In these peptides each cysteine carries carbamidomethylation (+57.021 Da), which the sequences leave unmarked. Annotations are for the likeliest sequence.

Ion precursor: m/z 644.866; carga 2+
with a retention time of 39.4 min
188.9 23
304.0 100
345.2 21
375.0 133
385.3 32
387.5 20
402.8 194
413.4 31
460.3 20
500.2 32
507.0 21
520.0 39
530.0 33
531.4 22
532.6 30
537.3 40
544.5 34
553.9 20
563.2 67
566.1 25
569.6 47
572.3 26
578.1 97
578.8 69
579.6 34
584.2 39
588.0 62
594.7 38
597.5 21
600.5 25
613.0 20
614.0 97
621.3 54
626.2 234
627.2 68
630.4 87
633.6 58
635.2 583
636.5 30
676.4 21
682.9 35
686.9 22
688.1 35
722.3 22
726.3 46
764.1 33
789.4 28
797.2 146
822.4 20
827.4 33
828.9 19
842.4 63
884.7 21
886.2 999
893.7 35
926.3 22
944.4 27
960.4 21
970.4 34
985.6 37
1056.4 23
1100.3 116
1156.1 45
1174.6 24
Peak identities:
188.9 → b2
304.0 → b3
375.0 → a4
402.8 → b4
500.2 → b5
563.2 → y5
613.0 → b6
726.3 → b7
789.4 → y7
886.2 → y8
970.4 → b9
1100.3 → y10
Likeliest peptide: TSDVPIIMLTAK [99%]
PTMs: none | Elemental formula: C57H101N13O18S | Monoisotopic mass: 1287.7108 Da | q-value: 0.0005 | Protein: Transcriptional regulatory protein WalR (C8U37_11756, A0A2T5IF72) | Residues: 70-81 | Taxon: Trichococcus patagoniensis | Neutral mass: 1287.717 Da | Residues whose order the peaks leave open: T1-S2, M8-L9, T10-K12

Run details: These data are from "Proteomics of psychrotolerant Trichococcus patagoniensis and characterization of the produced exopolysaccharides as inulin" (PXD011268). The biological material was derived from Trichococcus patagoniensis. Sample conditions: strain: DSM 18806T; material: cells; treatment: growth at 30 °C; extract: French press lysate, in-gel tryptic digest; fraction: gel slice c. The peptides come from proteins digested with trypsin. Instrument: LTQ Orbitrap; fragmentation: CID. Fragment tolerance: 0.5 m/z.